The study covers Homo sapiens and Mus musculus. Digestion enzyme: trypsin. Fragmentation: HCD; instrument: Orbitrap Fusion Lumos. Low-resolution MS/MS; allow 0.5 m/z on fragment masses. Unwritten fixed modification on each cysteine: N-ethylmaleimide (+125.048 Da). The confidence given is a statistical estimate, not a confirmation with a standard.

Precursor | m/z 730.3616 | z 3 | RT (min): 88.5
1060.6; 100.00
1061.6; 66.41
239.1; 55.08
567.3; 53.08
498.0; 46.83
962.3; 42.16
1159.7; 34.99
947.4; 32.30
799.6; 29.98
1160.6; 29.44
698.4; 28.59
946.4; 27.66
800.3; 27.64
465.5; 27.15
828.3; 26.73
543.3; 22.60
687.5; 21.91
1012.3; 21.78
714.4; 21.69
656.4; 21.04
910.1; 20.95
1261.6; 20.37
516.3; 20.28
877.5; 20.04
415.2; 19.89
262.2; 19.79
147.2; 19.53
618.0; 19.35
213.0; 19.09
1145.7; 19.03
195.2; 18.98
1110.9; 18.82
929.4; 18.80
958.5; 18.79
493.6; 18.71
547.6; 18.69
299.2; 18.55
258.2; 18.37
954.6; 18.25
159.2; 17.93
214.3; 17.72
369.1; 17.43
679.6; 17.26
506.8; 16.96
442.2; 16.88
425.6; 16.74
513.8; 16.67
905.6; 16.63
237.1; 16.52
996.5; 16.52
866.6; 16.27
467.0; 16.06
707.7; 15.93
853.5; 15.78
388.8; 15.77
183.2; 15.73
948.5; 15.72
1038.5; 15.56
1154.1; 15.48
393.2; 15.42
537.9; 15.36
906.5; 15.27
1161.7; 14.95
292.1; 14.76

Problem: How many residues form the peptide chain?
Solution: It has 19 residues.

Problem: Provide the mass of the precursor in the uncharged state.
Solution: Taking the proton mass 1.00728 off the m/z and then multiplying by 3 gives 2188.063 Da.

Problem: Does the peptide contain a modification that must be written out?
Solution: Yes (oxidation on M7).

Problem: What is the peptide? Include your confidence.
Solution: THGTGIM[+15.9949]NTTVNFTYQFLK, probability 0.99

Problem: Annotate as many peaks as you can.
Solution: y1 at 147.2; y5 at 698.4; y6 at 799.6; y7 at 946.4; y8 at 1060.6; y9 at 1159.7; y16++ at 947.4; b2 at 239.1; b6 at 567.3; b7 at 714.4; b9 at 929.4; b9++ at 465.5; b10-H2O++ at 506.8; b8 or b15++ at 828.3; y8 iso1 at 1061.6; y9 iso1 at 1160.6

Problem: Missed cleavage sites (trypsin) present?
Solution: No site was missed.